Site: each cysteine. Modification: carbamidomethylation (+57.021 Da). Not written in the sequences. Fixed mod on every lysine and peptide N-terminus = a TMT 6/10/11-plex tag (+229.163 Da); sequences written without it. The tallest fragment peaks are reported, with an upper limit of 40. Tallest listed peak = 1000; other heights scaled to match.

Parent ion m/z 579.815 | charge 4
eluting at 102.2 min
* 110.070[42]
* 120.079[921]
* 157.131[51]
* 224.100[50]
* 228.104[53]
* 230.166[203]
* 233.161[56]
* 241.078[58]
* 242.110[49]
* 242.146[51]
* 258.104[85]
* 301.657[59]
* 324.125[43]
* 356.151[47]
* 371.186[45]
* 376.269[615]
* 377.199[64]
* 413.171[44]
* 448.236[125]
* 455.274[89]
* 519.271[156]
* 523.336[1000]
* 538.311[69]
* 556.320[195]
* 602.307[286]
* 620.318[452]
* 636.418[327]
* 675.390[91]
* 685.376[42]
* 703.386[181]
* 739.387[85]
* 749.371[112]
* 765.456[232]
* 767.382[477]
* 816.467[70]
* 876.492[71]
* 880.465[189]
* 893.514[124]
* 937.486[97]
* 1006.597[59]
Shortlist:
1. M(ox)AATFIGNSTAIQELFK | 50%
2. MSATFIGNSTAIQELFK | 45%
More than one peptide fits the precursor and some of the fragments.
Precursor neutral mass: 2315.231 Da
What each peak is for the first candidate: 120.079 (F immonium), 230.166 (intact tag), 242.146 (internal-IQ), 258.104 (internal-QE), 371.186 (internal-IQE), 376.269 (y1), 377.199 (b1), 448.236 (b2), 455.274 (b3-CH4SO), 519.271 (b3), 523.336 (y2), 556.320 (b4-CH4SO), 602.307 (b4-H2O), 620.318 (b4), 636.418 (y3), 703.386 (b5-CH4SO), 739.387 (a5), 749.371 (b5-H2O), 765.456 (y4), 767.382 (b5), 816.467 (b6-CH4SO), 876.492 (y5-NH3), 880.465 (b6), 893.514 (y5), 937.486 (b7), 1006.597 (y6)

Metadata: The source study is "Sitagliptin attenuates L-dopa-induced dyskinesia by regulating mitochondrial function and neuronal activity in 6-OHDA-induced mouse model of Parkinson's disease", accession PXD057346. The analysed material came from Mus musculus. Recorded for this sample: run type: fraction series; material: striatum; mixed conditions: vehicle + L-dopa and sitagliptin + L-dopa; fraction: fraction 03. The proteins had been digested by trypsin. Acquisition details: instrument Orbitrap Exploris 240, fragmentation HCD.